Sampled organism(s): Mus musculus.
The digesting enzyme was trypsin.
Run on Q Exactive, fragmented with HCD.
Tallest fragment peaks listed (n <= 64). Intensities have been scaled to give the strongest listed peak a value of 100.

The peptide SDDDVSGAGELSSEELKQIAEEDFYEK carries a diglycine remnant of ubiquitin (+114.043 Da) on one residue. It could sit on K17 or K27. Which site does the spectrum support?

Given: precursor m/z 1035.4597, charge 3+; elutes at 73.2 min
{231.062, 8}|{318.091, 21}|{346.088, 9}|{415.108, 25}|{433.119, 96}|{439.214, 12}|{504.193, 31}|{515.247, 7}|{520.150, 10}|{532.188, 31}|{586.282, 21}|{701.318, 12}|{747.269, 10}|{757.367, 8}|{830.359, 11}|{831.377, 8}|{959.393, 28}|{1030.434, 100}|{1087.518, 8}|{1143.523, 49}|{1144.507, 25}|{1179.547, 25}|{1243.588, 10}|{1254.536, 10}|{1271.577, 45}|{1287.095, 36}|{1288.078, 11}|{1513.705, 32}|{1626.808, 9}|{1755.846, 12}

Supporting ion data: y8 at 1030.434, y9 at 1143.523 and y10 at 1271.577. Fit: K17, not K27. The modification sits at K17, so the peptide is SDDDVSGAGELSSEELK(+114.04)QIAEEDFYEK.

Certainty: 99%
Marked peaks:
* 231.062 = DD internal
* 318.091 = b3
* 346.088 = DDD internal
* 415.108 = b4-H2O
* 433.119 = b4
* 439.214 = y3
* 504.193 = a5
* 532.188 = b5
* 586.282 = y4
* 701.318 = y5
* 747.269 = b8
* 757.367 = y11 2+
* 830.359 = y6
* 959.393 = y7
* 1030.434 = y8
* 1143.523 = y9
* 1179.547 = y19 2+
* 1243.588 = y21 2+
* 1254.536 = y10-NH3
* 1271.577 = y10
* 1287.095 = y22 2+
* 1513.705 = y11
* 1626.808 = y12
* 1755.846 = y13